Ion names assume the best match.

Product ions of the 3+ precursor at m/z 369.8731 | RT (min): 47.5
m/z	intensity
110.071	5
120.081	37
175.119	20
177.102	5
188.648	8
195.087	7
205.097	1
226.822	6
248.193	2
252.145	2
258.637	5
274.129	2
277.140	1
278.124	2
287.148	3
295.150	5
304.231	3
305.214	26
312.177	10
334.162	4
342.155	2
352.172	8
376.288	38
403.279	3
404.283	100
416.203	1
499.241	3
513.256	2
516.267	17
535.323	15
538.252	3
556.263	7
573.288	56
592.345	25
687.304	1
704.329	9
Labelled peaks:
175.119  y1 +R
312.177  y2 +H
516.267  y4 +FG
258.637  y4²⁺
573.288  y5 +G
287.148  y5²⁺
704.329  y6 +M
404.283  b1 +(+304.21)-V
535.323  b2 +M
592.345  b3 +G
295.150  y2-NH3
352.172  y3-NH3
499.241  y4-NH3
556.263  y5-NH3
687.304  y6-NH3
376.288  a1
177.102  internal GF-CO
195.087  internal GH
205.097  internal GF
342.155  internal FGH
110.071  H immonium
120.081  F immonium
305.214  intact tag
Top candidate: (+304.21)-VMGFGHR
Reliability: 0.99
Other contenders: none found
PTMs: a TMTpro tag on the N-terminus
Precursor mass error: -0.5 ppm
Bond coverage: 5 of 6
From protein: Citrate synthase (cit, Q6MK98)
Order not fixed by the main ion series: F4-G5

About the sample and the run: Source species: Bdellovibrio bacteriovorus HD100. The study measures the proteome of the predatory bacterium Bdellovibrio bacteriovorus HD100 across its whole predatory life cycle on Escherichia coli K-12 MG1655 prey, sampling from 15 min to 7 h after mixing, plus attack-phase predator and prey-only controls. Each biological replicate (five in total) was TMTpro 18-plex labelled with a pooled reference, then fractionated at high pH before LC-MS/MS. The sample: strain: HD100 and K-12 MG1655; material: cell pellet; genotype: wild type; medium: Ca/HEPES buffer. The proteins had been digested by trypsin. Spectra were acquired on Orbitrap Fusion Lumos.